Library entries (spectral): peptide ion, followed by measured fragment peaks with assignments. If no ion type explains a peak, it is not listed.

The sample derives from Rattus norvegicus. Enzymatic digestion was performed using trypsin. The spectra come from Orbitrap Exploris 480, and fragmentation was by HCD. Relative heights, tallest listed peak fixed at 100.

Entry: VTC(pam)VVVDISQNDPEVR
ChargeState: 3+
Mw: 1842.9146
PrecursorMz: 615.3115
MZ           I            Annotation
175.12       8            y1
201.12       9            b2
274.12       6            int. C(pam)V
274.19       19           y2
357.16       8            b3-H2O
373.19       7            int. C(pam)VV
375.17       11           b3
474.24       13           b4
500.28       100          y4
573.31       15           b5
729.35       30           y6
787.40       17           b7
840.39       9            y7-NH3
857.42       13           y7
927.41       10           y8-NH3
944.44       24           y8
//
Posterior probability: 0.90